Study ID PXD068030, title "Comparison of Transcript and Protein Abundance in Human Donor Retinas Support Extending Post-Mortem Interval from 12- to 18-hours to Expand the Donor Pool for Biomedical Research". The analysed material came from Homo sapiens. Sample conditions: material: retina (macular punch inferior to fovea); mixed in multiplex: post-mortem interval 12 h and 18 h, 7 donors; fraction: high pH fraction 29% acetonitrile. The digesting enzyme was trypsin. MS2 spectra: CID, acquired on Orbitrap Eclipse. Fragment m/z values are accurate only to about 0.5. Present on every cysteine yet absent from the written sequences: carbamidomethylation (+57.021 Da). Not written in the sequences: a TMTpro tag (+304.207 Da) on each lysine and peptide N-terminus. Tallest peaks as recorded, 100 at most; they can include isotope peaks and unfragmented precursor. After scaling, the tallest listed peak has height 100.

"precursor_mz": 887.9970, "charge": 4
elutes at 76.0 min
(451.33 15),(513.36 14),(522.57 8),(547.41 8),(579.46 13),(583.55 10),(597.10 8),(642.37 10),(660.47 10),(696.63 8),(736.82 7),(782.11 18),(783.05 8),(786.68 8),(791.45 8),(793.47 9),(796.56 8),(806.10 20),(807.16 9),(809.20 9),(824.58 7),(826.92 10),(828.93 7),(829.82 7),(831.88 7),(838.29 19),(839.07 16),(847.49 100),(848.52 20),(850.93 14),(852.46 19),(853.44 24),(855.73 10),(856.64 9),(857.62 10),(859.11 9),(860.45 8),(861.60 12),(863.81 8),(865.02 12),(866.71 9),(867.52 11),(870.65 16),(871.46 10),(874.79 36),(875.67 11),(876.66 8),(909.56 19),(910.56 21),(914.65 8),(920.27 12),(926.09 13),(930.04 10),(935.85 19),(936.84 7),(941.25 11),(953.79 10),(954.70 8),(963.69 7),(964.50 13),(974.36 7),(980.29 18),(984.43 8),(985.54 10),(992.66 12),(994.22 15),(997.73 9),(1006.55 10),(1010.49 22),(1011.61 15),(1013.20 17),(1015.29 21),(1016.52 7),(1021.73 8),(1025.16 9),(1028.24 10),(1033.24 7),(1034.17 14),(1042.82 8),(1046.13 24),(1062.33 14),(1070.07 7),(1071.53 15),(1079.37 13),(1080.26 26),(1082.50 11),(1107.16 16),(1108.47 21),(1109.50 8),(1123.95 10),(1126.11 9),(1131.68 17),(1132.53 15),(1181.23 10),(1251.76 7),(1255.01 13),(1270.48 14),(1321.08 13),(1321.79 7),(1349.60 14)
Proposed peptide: IGGAGSYIYEKPLAEGPQVTGPIEVPAAR
ID confidence: 99%
Mods: only the fixed ones; Chemical formula: C149[13C]14H260N36[15N]4O47; Theoretical neutral mass: 3547.9536 Da; Explained intensity: 25%; Bonds covered: 11 of 28; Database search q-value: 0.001; From protein: Cysteine-rich protein 2 (CRIP2, P52943); Measured neutral mass: 3547.959 Da; Peptide ends: one end was not made by the enzyme; Residues whose order the peaks leave open: I1-G5, S6-Y7, I8-K11, P12-L13, G16-V19, P22-I23, V25-R29
Annotated peaks: 513.36: y5 | 642.37: y6 | 660.47: b5 | 696.63: y14++ | 796.56: y16++ | 847.49: b19+++ | 852.46: y8 | 874.79: b11++ | 909.56: y9 | 910.56: b7 | 1010.49: y10 | 1011.61: y10 isotope | 1015.29: b14++ | 1270.48: b19++ | 1321.08: b20++